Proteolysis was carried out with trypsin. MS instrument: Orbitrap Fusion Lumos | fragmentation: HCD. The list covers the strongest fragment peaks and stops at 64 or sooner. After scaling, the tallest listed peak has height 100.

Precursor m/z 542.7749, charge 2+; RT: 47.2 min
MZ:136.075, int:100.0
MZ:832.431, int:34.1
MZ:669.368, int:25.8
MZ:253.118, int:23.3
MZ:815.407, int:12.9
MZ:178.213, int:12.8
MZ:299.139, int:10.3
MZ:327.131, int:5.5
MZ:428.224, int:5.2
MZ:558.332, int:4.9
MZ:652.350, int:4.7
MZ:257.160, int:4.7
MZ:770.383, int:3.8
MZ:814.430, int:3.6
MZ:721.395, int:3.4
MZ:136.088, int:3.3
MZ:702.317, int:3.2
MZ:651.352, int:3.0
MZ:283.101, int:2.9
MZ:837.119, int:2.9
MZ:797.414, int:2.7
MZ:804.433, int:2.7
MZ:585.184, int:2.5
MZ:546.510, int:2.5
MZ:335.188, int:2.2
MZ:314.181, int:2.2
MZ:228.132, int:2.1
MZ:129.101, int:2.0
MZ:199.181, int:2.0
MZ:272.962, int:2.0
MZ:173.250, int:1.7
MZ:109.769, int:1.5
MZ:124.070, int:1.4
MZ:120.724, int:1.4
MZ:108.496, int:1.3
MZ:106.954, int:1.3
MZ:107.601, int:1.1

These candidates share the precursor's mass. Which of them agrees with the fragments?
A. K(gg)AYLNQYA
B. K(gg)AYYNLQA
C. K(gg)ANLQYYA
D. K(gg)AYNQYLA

Answer C: K(gg)ANLQYYA. Compare the matched b and y ions: 3 for A, 1 for B, 6 for C and 1 for D.

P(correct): 98%
Peak identities:
136.075,Imm-Y
228.132,internal-NL
253.118,y_2
299.139,internal-YY-CO
314.181,b_2
327.131,internal-YY
335.188,b_5^2
428.224,b_3
651.352,b_5-H2O
669.368,b_5
804.433,a_6
815.407,b_6-NH3
832.431,b_6